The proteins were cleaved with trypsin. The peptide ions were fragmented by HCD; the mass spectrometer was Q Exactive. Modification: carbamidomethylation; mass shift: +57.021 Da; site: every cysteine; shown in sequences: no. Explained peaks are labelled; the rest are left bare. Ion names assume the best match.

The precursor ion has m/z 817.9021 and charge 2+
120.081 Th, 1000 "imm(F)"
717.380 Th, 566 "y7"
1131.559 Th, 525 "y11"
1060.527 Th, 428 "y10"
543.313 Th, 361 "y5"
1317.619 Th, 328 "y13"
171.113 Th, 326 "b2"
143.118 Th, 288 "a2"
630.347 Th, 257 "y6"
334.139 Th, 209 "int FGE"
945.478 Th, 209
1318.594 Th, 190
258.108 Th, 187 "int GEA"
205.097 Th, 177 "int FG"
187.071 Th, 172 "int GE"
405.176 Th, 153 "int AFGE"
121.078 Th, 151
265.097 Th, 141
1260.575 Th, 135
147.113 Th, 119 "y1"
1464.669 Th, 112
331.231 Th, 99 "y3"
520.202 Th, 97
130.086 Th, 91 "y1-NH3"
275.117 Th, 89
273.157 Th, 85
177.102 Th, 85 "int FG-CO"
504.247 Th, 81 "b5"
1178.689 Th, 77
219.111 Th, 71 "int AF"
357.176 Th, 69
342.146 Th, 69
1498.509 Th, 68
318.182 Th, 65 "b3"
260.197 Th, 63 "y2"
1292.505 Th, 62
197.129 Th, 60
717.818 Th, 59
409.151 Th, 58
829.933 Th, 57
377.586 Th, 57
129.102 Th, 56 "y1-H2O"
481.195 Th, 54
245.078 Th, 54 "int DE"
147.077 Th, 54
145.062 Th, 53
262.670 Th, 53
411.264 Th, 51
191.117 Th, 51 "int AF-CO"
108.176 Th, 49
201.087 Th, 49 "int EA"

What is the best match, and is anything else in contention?
  VAFGEADEVSSPDALK - almost certain, 99%

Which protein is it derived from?
Uncharacterized protein (LOC112275855, A0A2K1IJK1), residues 3 to 18.

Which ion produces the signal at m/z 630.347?
m/z 630.347 represents y6, namely the last 6 residues (SPDALK), charge 1+.

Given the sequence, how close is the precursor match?
Computed m/z 817.8990, giving +3.7 ppm error.